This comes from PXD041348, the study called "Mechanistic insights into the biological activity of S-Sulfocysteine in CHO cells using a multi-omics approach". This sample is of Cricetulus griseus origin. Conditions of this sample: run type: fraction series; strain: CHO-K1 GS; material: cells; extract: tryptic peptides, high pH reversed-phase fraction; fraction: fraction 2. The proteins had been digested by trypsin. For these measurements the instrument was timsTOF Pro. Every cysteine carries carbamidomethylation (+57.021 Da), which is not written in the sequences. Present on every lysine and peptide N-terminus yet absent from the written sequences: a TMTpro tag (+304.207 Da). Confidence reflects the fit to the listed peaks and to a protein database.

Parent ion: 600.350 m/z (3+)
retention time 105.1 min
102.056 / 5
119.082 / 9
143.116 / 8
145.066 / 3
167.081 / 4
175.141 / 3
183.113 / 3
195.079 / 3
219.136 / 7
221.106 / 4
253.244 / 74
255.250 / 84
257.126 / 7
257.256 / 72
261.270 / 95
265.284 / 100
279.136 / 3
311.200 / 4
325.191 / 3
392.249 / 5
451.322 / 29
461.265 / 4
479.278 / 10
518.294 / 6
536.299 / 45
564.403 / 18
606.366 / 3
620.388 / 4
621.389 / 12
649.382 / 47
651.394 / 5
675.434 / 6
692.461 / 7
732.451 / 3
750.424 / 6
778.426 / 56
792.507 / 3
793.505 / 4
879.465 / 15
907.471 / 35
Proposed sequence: SSGIEEVTQLK
Match confidence: high, 99%
Next best: none
Calculated mass: 1798.0333 Da
Share of listed intensity explained: 35%
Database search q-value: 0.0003
Measured neutral mass: 1798.028 Da
Residues whose order the peaks leave open: none
Peak identities:
102.056 Imm-E
392.249 b1
451.322 y1
461.265 b2-H2O
479.278 b2
518.294 b3-H2O
536.299 b3
564.403 y2
621.389 a4
649.382 b4
675.434 y3-NH3
692.461 y3
778.426 b5
793.505 y4
907.471 b6